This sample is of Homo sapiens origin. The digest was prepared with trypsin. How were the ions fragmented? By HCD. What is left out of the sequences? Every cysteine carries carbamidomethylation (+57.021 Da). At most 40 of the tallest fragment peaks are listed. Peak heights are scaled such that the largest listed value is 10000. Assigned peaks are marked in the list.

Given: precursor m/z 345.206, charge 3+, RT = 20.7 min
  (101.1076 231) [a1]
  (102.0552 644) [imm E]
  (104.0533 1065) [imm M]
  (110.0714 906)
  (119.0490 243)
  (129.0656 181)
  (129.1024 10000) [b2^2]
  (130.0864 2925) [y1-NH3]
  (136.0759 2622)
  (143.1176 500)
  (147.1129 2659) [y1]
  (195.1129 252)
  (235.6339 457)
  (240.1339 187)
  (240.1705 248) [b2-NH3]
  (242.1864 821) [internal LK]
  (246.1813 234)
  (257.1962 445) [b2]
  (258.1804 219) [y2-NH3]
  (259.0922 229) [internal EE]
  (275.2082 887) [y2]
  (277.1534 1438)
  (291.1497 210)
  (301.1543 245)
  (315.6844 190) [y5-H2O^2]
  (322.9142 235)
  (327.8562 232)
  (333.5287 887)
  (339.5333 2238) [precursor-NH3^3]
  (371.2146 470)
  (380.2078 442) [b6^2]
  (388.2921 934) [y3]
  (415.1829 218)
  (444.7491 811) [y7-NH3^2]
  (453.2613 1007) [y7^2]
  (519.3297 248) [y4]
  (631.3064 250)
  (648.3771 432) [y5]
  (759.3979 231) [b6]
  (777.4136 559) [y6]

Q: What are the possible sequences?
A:
#1 KKEEMLKK: 0.99

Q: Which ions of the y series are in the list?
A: y1, y2, y3, y4, y5, y6 and y7.